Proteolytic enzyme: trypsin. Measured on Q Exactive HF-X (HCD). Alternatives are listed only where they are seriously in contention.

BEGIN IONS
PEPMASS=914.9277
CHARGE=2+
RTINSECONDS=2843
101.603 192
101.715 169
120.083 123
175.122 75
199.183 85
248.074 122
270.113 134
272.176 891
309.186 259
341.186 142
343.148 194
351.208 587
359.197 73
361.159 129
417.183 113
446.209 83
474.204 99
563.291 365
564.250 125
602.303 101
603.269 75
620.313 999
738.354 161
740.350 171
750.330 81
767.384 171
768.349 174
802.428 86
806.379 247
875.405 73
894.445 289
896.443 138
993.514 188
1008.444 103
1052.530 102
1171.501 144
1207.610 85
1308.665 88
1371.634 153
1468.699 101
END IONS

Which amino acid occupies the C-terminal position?
R, arginine.

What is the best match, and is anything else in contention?
* C[Carbamidomethyl]SIC[Carbamidomethyl]TDVVGVYTSDPR (firm)

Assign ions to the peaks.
[(175.12, "y1"), (248.07, "b2"), (272.18, "y2"), (343.15, "b3-H2O"), (361.16, "b3"), (738.35, "y6"), (894.45, "y8"), (993.51, "y9"), (1207.61, "y11"), (1308.67, "y12"), (1468.70, "y13")]

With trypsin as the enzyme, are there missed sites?
No, none.

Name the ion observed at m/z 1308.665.
mz=1308.665; ion=y12; description=the last 12 residues (TDVVGVYTSDPR), charge 1+

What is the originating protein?
Aspartokinase (CNY62_02760, A0A1D2LTU5, Brochothrix thermosphacta), residues 169 to 184 (other genes whose proteins hold it: 1).